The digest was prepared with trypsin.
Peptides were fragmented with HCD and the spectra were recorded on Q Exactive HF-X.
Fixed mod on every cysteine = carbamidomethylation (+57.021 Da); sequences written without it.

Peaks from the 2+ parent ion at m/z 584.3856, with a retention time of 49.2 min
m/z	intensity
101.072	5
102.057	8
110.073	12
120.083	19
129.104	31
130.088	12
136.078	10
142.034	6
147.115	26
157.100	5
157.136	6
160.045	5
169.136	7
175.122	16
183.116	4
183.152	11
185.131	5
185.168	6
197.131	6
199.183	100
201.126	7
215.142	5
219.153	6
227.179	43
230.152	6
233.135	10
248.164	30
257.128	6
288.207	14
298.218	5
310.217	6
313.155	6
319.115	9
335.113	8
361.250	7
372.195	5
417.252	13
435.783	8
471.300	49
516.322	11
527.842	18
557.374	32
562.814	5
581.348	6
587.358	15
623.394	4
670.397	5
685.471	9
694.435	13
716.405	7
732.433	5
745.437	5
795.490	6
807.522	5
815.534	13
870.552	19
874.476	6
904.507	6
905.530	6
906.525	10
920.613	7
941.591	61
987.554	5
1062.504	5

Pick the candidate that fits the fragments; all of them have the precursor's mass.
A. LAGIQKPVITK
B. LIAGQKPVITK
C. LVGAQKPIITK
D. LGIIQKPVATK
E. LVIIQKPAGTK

LIAGQKPVITK, candidate B. Matched b and y ion counts: 8 for A, 12 for B, 6 for C, 3 for D and 3 for E.

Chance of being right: 99%
Identified fragments: y1 +K 147.115; y2 +T 248.164; y3 +I 361.250; y5 +PV 557.374; y6 +K 685.471; y8 +GQ 870.552; y8^2 435.783; y9 +A 941.591; y9^2 471.300; y10^2 +I 527.842; b2 +LI 227.179; b3 +A 298.218; b8 807.522; b9 +I 920.613; y1-H2O 129.104; y1-NH3 130.088; y2-H2O 230.152; a2 199.183; int. IA-CO 157.136; int. PV-CO 169.136; int. IA 185.131; int. PV 197.131; int. IT 215.142; int. AGQ 257.128; int. PVI 310.217; Q immonium 101.072